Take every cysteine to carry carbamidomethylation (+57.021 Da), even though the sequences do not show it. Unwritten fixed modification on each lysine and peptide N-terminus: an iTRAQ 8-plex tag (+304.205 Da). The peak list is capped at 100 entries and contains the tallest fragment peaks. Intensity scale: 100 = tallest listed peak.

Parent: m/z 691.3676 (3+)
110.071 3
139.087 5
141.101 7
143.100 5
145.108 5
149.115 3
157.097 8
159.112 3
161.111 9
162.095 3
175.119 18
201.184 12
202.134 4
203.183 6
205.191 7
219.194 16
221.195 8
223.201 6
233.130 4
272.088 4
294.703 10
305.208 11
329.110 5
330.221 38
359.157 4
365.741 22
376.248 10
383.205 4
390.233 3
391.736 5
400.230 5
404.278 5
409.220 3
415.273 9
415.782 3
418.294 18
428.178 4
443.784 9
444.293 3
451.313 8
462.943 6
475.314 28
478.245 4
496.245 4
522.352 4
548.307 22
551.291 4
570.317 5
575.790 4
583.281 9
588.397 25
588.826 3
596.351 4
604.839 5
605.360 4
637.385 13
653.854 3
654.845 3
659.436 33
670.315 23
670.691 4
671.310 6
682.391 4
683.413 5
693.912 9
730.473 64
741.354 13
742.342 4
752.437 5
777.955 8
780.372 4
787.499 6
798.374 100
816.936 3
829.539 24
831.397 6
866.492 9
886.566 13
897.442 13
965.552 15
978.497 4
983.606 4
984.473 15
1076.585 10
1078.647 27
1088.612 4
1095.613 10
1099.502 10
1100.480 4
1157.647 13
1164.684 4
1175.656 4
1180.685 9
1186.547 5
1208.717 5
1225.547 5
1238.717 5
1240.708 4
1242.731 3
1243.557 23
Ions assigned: 175.119 (y1 +R) | 409.220 (y3 +AY) | 496.245 (y4 +S) | 583.281 (y5 +S) | 670.315 (y6 +S) | 741.354 (y7 +A) | 798.374 (y8 +G) | 897.442 (y9 +V) | 984.473 (y10 +S) | 1099.502 (y11 +D) | 1186.547 (y12 +S) | 1243.557 (y13 +G) | 376.248 (b1 +A) | 475.314 (b2 +V) | 588.397 (b3 +I) | 659.436 (b4 +A) | 730.473 (b5 +A) | 829.539 (b6 +V) | 886.566 (b7 +G) | 1088.612 (b9 +SD) | 1175.656 (b10 +S) | 478.245 (y4-18) | 780.372 (y8-18) | 1225.547 (y13-18) | 1157.647 (b10-18) | 157.097 (VG internal) | 359.157 (VGSD internal)
Shortlist:
1. AVIAAVGSDSVGASSSAYR, near certain
Molecular formula: C81[13C]7H146N25[15N]O31; Calculated mass: 2071.0853 Da; Precursor error: -2.1 ppm; Species: Phaeodactylum tricornutum; Precursor neutral mass: 2071.081 Da

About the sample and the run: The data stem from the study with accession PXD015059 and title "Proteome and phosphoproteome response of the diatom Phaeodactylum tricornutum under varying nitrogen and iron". Organism(s): Phaeodactylum tricornutum. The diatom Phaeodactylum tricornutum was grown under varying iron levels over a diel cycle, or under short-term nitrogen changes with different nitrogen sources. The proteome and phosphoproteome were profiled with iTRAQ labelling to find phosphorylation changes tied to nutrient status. Sample details: material: cells. The protease here was trypsin. Measurements were performed with LTQ Orbitrap Velos as the instrument.